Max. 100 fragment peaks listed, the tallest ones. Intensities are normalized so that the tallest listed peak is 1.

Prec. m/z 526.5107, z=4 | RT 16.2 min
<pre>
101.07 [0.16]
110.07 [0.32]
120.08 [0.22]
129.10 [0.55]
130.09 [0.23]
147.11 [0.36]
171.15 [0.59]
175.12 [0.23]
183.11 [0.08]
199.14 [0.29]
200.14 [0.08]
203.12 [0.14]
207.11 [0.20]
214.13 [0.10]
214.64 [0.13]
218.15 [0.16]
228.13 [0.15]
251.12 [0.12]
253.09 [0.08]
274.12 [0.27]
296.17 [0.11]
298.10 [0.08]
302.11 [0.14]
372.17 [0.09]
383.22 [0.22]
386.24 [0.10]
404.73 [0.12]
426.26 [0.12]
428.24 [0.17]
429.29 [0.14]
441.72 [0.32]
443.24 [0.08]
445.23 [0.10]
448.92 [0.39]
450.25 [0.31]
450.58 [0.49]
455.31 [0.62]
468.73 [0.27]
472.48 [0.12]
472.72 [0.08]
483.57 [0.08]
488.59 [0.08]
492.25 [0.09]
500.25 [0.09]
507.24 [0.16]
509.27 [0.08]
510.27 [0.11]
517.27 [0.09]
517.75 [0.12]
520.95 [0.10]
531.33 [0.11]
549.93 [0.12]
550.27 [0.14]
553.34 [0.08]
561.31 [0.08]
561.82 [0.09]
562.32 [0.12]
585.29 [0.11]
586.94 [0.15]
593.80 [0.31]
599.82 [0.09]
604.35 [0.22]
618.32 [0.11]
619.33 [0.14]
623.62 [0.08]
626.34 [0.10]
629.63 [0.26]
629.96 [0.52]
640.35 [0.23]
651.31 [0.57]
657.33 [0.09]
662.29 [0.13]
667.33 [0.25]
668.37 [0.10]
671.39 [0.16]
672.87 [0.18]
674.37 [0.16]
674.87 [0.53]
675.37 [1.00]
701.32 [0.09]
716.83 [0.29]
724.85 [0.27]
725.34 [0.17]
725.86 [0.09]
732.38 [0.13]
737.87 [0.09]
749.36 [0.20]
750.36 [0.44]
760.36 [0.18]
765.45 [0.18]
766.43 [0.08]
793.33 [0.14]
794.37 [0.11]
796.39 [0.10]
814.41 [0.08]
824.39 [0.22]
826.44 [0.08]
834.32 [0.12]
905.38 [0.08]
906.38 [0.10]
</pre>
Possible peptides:
1) VVQEGAADFSEDAAREPRR (confidence 90%)
PTMs: none
Calculated mass: 2102.0141 Da
Error: -0.2 ppm
Share of listed intensity explained: 18%
Bonds covered: 8 of 18
From protein: Transcription termination factor Rho (rho, B2UQ10)
Position in protein: 208-226
Observed mass: 2102.014 Da
Residues the ladder does not order: Q3-E4, G5-A6, S10-E16, P17-R18
Assigned peaks: 101.07 immonium Q, 120.08 immonium F, 171.15 a(2), 175.12 y(1), 199.14 b(2), 214.64 y(3)^2, 445.23 y(11)^3, 483.57 y(12)^3, 507.24 y(13)^3, 549.93 y(15)^3, 585.29 y(10)-17^2, 593.80 y(10)^2, 667.33 y(11)^2, 724.85 y(12)^2, 760.36 y(13)^2, 824.39 y(15)^2

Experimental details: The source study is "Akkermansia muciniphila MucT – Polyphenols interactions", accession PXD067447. Species: Akkermansia muciniphila ATCC BAA-835. Conditions of this sample: strain: MucT (ATCC BAA-835); material: cells; medium: basal medium; treatment: vehicle control; time: 21 h. The digesting enzyme was trypsin. Fragment spectra were generated by HCD and measured on Orbitrap Exploris 480.